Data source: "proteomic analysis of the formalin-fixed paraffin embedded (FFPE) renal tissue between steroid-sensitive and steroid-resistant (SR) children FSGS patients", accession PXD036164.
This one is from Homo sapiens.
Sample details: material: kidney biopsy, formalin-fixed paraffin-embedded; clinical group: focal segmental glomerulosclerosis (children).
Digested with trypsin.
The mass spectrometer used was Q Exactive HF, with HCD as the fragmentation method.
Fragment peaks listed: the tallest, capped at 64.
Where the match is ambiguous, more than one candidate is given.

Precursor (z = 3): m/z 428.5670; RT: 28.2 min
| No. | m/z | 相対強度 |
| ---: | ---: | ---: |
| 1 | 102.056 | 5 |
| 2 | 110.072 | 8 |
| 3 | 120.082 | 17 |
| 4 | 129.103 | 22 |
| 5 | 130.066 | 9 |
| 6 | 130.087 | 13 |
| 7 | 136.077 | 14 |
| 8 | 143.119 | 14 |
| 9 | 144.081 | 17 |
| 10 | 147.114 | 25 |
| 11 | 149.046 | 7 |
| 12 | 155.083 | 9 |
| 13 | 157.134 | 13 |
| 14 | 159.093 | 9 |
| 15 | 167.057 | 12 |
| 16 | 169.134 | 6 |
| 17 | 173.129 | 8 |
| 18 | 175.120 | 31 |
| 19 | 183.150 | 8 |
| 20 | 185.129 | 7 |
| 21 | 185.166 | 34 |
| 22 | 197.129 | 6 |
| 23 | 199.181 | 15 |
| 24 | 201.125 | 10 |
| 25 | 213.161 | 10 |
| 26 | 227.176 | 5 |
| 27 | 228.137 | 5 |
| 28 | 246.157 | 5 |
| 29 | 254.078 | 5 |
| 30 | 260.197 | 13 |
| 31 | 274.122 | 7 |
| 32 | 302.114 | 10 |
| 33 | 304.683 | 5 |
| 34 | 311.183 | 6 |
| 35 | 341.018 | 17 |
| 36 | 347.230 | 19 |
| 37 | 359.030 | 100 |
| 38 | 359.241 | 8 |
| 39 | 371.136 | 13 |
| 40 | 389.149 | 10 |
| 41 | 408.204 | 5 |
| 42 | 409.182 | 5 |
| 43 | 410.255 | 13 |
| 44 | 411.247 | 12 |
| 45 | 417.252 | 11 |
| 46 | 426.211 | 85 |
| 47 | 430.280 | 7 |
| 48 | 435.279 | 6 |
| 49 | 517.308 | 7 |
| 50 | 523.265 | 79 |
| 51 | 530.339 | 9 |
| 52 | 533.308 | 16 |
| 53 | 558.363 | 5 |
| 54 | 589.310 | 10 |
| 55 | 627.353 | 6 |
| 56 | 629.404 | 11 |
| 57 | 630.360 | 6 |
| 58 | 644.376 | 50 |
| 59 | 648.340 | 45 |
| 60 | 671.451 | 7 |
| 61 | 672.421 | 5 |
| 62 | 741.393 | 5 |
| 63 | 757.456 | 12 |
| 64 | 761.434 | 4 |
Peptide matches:
  (cam)-RPDPIDWSLK	0.75
Measured neutral mass: 1282.679 Da
Labelled peaks:
129.10	y1-H2O
130.09	y1-NH3
147.11	y1
159.09	imm. W
260.20	y2
311.18	b2
347.23	y3
371.14	int(DWS-H2O)
389.15	int(DWS)
408.20	b3-H2O
409.18	b3-NH3
426.21	b3
523.27	b4
533.31	y4
648.34	y5
761.43	y6